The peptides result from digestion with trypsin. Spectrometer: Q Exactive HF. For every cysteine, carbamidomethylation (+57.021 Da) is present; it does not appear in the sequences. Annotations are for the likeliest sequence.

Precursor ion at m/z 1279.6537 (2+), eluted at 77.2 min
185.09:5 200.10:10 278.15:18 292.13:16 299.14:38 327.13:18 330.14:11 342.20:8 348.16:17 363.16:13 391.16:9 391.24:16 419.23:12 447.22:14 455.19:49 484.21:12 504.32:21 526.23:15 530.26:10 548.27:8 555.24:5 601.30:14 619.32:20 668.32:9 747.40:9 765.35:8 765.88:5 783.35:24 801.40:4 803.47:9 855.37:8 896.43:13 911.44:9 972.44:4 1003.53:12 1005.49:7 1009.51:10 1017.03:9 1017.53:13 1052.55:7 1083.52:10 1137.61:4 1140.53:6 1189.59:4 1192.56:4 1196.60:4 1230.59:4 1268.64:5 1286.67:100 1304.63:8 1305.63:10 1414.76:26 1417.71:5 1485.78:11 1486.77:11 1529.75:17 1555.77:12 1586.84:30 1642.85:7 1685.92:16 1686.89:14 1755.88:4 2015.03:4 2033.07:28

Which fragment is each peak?
278.15 y2, 391.24 y3, 504.32 y4, 803.47 y7, 1286.67 y12, 1414.76 y13, 1485.78 y14, 1586.84 y15, 1685.92 y16, 2033.07 y19, 1017.03 y19^2, 1052.55 y20^2, 327.13 b2, 455.19 b3, 526.23 b4, 972.44 b8, 1555.77 b14, 1268.64 y12-H2O, 2015.03 y19-H2O, 1189.59 y22-NH3^2, 855.37 b7-H2O, 299.14 a2, 185.09 internal PS, 200.10 internal QA, 292.13 internal YQ, 330.14 internal PSY-H2O, 342.20 internal LDI, 348.16 internal PSY, 363.16 internal YQA, 447.22 internal PSYV, 484.21 internal PGEAE, 548.27 internal PSYVT, 555.24 internal PGEAEA, 1017.53 y19^2+i

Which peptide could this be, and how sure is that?
YYQAPSYVTAKPGEAEALDILMK - fairly high, 90%

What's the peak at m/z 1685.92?
At m/z 1685.92 the ion is y16, which denotes the last 16 residues (VTAKPGEAEALDILMK), charge 1+.

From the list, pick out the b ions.
b2, b3, b4, b8 and b14.

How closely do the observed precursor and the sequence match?
Calculation gives m/z 1279.6460, hence an error of +6.0 ppm.